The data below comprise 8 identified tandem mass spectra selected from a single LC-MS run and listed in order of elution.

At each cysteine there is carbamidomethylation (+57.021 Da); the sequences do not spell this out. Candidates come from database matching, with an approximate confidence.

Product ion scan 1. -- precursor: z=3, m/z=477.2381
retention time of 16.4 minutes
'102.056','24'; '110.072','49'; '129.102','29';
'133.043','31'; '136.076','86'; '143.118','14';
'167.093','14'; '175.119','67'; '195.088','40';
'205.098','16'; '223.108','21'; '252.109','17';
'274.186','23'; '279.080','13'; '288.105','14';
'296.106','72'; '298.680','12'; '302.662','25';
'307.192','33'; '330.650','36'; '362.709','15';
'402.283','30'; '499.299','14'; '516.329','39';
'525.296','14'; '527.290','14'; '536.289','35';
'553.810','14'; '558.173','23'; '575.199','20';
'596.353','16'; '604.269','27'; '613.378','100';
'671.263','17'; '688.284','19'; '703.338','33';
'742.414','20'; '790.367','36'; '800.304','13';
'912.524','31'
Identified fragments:
y1 +R	175.119
y2 +V	274.186
y3 +K	402.283
y4 +N	516.329
y5 +P	613.378
y5++	307.192
y6 +E	742.414
y8 +GL	912.524
y9++ +H	525.296
y10++ +G	553.810
b5	575.199
b5++	288.105
b6 +L	688.284
y4-NH3	499.299
y5-NH3	596.353
y5-NH3++	298.680
y6-H2O++	362.709
a1	133.043
a2	296.106
internal-GH-CO	167.093
internal-GH	195.088
internal-GHG	252.109
imm. E	102.056
imm. H	110.072
imm. Y	136.076
Proposed peptide: CYGHGLEPNKVR
Probability: 99%
Could also be: none found
Modifications: only the fixed ones | Chemical formula: C61H96N20O18S | Calculated monoisotopic mass: 1428.6932 Da | Protein match: Filamin (EmuJ_000859700, A0A068YFL8)

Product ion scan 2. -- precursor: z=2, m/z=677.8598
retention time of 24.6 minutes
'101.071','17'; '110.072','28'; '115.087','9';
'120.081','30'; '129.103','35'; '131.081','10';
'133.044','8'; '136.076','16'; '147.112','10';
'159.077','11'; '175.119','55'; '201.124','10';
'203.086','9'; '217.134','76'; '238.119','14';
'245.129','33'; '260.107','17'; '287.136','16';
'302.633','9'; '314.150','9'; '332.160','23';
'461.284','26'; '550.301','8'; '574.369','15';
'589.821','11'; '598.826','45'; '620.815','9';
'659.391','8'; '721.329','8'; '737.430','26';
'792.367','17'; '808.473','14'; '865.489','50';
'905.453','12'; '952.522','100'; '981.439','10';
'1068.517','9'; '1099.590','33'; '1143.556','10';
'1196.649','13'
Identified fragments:
y1 +R	175.119
y4 +GTK	461.284
y5 +I	574.369
y6 +Y	737.430
y7 +A	808.473
y8 +G	865.489
y9 +S	952.522
y10 +F	1099.590
y10++	550.301
y11 +P	1196.649
y11++	598.826
b2 +AS	159.077
y11-H2O++	589.821
b3-H2O	238.119
a2	131.081
internal-PF-CO	217.134
internal-PF	245.129
internal-SPF-H2O	314.150
internal-SPF	332.160
imm. F	120.081
imm. Y	136.076
Proposed peptide: ASPFSGAYIGTKR
Probability: 99%
Could also be: none found
Modifications: none | Chemical formula: C61H95N17O18 | Calculated monoisotopic mass: 1353.7041 Da | Protein match: Lamin (EmuJ_000973400, A0A068YFE8)

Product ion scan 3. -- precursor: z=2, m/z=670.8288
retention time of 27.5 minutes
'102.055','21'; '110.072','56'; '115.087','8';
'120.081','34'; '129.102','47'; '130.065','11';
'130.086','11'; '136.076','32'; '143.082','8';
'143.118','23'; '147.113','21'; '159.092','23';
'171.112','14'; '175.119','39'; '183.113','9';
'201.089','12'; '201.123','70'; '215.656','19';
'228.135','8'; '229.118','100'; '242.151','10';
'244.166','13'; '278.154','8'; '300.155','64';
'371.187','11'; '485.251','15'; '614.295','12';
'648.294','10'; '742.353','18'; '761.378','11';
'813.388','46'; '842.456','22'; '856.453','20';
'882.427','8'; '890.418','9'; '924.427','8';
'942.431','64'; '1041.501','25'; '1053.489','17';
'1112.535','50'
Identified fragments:
y1 +R	175.119
y3 +FY	485.251
y4 +E	614.295
y5 +Q	742.353
y6 +A	813.388
y7 +E	942.431
y8 +V	1041.501
y9 +A	1112.535
b2 +VE	229.118
b3 +A	300.155
y7-H2O	924.427
a2	201.123
internal-AV-CO	143.118
internal-AV	171.112
imm. E	102.055
imm. F	120.081
imm. Y	136.076
Proposed peptide: VEAVEAQEFYR
Probability: 99%
Could also be: none found
Modifications: none | Chemical formula: C60H89N15O20 | Calculated monoisotopic mass: 1339.6408 Da | Protein match: Beta centractin (EmuJ_000994000, A0A068YIV9)

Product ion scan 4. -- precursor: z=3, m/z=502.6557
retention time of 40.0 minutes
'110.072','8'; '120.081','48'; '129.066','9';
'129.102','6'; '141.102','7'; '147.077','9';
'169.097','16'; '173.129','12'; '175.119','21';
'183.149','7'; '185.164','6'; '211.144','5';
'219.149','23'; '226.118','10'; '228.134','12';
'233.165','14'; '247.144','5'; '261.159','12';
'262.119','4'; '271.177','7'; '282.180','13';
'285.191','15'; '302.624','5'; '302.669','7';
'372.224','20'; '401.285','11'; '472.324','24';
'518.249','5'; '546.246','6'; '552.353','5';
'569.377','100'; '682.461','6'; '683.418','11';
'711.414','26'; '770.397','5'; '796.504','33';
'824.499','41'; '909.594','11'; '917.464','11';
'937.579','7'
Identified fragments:
y1 +R	175.119
y3 +IL	401.285
y4 +A	472.324
y5 +P	569.377
y5++	285.191
y6 +L	682.461
b7	711.414
b8 +I	824.499
b9 +L	937.579
y2-NH3	271.177
y5-NH3	552.353
a2	147.077
a7	683.418
a8	796.504
internal-PA-CO	141.102
internal-PA	169.097
internal-PI-CO	183.149
internal-PI	211.144
internal-LPA	282.180
Proposed peptide: SSGLRPIILPAILR
Probability: 90%
Could also be: none found
Modifications: none | Chemical formula: C69H124N20O17 | Calculated monoisotopic mass: 1504.9453 Da | Protein match: T-cell immunomodulatory protein (tip, S0ERX7)
Probably co-isolated: AGVLFVFNFHPQK, charge 3, m/z 501.94; its peaks: b2 129.066, b3 228.134, y3 372.224, y6 770.397, y7 917.464

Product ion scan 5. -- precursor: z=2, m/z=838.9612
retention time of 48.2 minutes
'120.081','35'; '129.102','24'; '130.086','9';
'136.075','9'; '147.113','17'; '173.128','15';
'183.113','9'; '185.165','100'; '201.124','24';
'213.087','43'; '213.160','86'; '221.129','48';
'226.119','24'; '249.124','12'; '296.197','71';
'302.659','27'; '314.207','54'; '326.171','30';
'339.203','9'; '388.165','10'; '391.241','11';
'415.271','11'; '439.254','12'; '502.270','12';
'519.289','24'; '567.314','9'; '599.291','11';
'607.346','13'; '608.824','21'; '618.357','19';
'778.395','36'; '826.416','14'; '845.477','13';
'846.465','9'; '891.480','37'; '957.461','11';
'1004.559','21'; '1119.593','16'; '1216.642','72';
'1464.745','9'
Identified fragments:
y1 +K	147.113
y3 +ML	391.241
y4 +Q	519.289
y5 +V	618.357
y6 +C	778.395
y7 +L	891.480
y8 +I	1004.559
y9 +D	1119.593
y10 +P	1216.642
y10++	608.824
y12 +TF	1464.745
b2 +LV	213.160
b3 +T	314.207
y1-H2O	129.102
y1-NH3	130.086
y4-NH3	502.270
b3-H2O	296.197
a2	185.165
internal-VT-CO	173.128
internal-VT-H2O	183.113
internal-VT	201.124
internal-PD	213.087
internal-TF-CO	221.129
internal-TF	249.124
internal-PDI	326.171
internal-CVQ	388.165
internal-PDIL	439.254
imm. F	120.081
Proposed peptide: LVTFPDILCVQMLK
Probability: 99%
Could also be: none found
Modifications: only the fixed ones | Chemical formula: C77H129N17O20S2 | Calculated monoisotopic mass: 1675.9041 Da | Protein match: Ubiquitin carboxyl-terminal hydrolase (EmuJ_000095700, A0A087VYJ9)

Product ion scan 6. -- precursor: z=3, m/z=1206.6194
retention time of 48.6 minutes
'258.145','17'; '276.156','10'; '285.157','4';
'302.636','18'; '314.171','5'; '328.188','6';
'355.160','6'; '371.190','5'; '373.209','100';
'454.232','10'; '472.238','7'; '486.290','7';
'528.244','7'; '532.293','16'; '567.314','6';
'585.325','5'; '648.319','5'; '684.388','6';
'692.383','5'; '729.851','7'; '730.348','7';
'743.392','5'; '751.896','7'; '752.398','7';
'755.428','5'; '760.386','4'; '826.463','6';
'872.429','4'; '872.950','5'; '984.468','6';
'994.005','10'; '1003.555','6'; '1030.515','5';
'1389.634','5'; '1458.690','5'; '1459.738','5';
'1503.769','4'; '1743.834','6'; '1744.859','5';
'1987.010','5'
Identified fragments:
y5	692.383
y8 +PTI	1003.555
y17	1987.010
y17++	994.005
b2 +EK	258.145
b4 +DV	472.238
b5 +I	585.325
b6 +V	684.388
b7 +A	755.428
b8 +A	826.463
b3-H2O	355.160
b4-H2O	454.232
b5-H2O	567.314
internal-DVI	328.188
internal-PPAFD	528.244
Proposed peptide: EKDVIVAAVDATANSFPPAFDVHGYPTIYWVPK
Probability: 90%
Could also be: none found
Modifications: none | Chemical formula: C171H249N39O48 | Calculated monoisotopic mass: 3616.8242 Da | Protein match: Protein disulfide-isomerase (EmuJ_001022300, A0A068YGS7)

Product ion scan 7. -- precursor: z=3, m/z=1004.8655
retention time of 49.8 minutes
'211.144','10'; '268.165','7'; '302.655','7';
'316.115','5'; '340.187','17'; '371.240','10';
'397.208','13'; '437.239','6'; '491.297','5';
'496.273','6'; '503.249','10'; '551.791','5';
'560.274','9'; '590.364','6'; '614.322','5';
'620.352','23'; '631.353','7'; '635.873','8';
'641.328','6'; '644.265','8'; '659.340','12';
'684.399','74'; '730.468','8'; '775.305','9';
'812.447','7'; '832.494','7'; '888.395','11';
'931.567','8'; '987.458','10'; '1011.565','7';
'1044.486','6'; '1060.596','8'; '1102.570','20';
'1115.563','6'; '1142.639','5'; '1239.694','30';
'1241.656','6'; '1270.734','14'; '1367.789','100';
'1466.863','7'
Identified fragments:
y4	491.297
y5 +V	590.364
y7 +EI	832.494
y8 +V	931.567
y9 +E	1060.596
y11 +PI	1270.734
y11++	635.873
y12 +P	1367.789
y12++	684.399
y13 +V	1466.863
b6	644.265
b7 +M	775.305
b8 +L	888.395
b9 +V	987.458
b10 +G	1044.486
internal-PL	211.144
internal-GPL	268.165
internal-GEE	316.115
internal-PLE	340.187
internal-GPLE	397.208
internal-PPIE	437.239
internal-PLEY	503.249
Proposed peptide: AAGEEWMLVGPLEYVPPIEVEIVSTRK
Probability: 99%
Could also be: none found
Modifications: none | Chemical formula: C138H218N32O41S | Calculated monoisotopic mass: 3011.5678 Da

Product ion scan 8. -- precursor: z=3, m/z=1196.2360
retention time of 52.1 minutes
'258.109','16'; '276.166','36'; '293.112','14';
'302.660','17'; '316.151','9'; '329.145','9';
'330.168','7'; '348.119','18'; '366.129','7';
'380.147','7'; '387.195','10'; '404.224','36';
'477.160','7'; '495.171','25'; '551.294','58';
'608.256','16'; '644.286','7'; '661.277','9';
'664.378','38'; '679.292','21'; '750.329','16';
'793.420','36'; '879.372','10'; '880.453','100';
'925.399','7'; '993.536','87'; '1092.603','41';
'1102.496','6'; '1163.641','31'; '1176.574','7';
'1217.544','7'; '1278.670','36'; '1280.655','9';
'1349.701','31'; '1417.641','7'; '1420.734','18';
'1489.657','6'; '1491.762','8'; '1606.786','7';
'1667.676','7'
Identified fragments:
y2 +TR	276.166
y3 +Q	404.224
y4 +F	551.294
y5 +L	664.378
y6 +E	793.420
y7 +S	880.453
y8 +L	993.536
y9 +V	1092.603
y10 +A	1163.641
y11 +D	1278.670
y12 +A	1349.701
y13 +A	1420.734
b3 +DSY	366.129
b4 +E	495.171
b5 +L	608.256
b6 +A	679.292
b7 +A	750.329
b8 +E	879.372
b15	1667.676
y3-NH3	387.195
b3-H2O	348.119
b4-H2O	477.160
b6-H2O	661.277
b17-H2O++	925.399
internal-AEG	258.109
internal-YE	293.112
internal-SLD	316.151
internal-AAEG	329.145
internal-SEL	330.168
internal-SYE	380.147
Proposed peptide: DSYELAAEGEEKESELSLDAAADAVLSELFQTR
Probability: 99%
Could also be: none found
Modifications: none | Chemical formula: C153H240N38O61 | Calculated monoisotopic mass: 3585.6846 Da | Protein match: Solute carrier family 43 (EmuJ_000763900, A0A068YCZ1)

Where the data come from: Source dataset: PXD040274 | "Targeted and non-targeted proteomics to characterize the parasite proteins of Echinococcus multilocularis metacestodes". The sample was sourced from Echinococcus multilocularis. Conditions of this sample: material: metacestode vesicle tissue; method: nanoLC C18, Q Exactive, data-dependent label-free. Cleavage enzyme: trypsin. Note that fragmentation was by HCD.